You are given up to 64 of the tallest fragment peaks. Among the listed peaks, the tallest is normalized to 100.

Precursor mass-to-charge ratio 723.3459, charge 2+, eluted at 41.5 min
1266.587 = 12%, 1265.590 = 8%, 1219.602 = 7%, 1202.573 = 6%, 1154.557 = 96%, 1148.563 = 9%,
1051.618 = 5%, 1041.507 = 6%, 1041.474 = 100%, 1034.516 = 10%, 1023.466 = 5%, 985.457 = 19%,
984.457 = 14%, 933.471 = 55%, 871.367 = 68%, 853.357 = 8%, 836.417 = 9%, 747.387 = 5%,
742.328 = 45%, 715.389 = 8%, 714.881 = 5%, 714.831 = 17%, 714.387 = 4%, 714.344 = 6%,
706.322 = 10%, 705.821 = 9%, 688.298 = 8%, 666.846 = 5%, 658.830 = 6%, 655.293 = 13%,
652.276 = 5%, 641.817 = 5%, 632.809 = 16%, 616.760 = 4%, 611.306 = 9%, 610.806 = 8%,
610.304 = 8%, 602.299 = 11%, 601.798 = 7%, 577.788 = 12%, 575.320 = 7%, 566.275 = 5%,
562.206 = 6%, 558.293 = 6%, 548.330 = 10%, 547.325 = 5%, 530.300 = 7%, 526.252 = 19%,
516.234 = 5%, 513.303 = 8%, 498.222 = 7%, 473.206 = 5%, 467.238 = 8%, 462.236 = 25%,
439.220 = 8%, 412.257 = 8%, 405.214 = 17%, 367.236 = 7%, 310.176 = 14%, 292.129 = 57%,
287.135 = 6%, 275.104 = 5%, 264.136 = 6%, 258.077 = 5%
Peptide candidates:
1. YQLGIESESEYK - almost certain, 99%
Modifications: none
Chemical formula: C64H96N14O24
Monoisotopic mass: 1444.6722 Da
Explained intensity: 66%
Cleavages seen: 10 of 11
Explained peaks: 310.176 y2 | 439.220 y3 | 526.252 y4 | 655.293 y5 | 742.328 y6 | 871.367 y7 | 984.457 y8 | 1041.474 y9 | 1154.557 y10 | 577.788 y10 2+ | 641.817 y11 2+ | 292.129 b2 | 405.214 b3 | 462.236 b4 | 575.320 b5 | 853.357 y7-H2O | 1023.466 y9-H2O | 1265.590 y11-NH3 | 632.809 y11-H2O 2+ | 275.104 b2-NH3 | 558.293 b5-NH3 | 264.136 a2 | 547.325 a5 | 714.344 prec-H2O 2+ | 714.831 prec-NH3 2+ | 412.257 internal-QLGI | 1266.587 y11-NH3 13C

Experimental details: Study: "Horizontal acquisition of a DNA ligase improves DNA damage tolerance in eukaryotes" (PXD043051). Origin (species): Adineta vaga. Sample conditions: material: whole animal soluble protein extract. Peptides were produced with trypsin as the protease. The mass spectrometer used for acquisition was timsTOF Pro.